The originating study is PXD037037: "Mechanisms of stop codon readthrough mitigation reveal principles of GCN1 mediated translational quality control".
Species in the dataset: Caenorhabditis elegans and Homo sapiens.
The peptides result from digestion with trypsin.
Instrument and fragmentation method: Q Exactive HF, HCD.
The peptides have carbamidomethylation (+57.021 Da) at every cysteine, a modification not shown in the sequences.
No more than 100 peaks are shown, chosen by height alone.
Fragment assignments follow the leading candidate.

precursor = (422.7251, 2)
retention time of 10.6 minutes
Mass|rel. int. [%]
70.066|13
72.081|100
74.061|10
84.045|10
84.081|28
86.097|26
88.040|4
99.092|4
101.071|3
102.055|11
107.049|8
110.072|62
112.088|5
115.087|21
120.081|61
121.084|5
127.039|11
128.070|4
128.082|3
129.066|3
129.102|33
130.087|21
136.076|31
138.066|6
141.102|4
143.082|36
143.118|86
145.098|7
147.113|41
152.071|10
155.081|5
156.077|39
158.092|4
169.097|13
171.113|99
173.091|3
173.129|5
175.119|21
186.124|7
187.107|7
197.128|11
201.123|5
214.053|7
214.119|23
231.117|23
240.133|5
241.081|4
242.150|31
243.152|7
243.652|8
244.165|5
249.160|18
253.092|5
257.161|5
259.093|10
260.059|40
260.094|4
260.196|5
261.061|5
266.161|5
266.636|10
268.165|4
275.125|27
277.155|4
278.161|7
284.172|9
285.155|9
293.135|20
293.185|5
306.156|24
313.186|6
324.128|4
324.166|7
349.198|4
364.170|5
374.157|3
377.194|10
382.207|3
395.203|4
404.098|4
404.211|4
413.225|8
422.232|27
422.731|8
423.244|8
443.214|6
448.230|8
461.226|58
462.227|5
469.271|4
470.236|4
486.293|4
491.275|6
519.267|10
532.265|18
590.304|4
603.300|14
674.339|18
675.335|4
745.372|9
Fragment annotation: y1 at 175.119; y3 at 377.194; y5 at 603.300; y6 at 674.339; y7 at 745.372; b2 at 171.113; b3 at 242.150; y1-NH3 at 158.092; a2 at 143.118; P immonium at 70.066; V immonium at 72.081; E-H2O immonium at 84.045; E immonium at 102.055; R-NH3 immonium at 112.088; b3 iso1 at 243.152
Matches:
1) VAAEPMAR	85%
2) other	15%
Mods: none; Explained intensity: 29%; From protein: BUD13 homolog (bud-13, P30640); Organism: Caenorhabditis elegans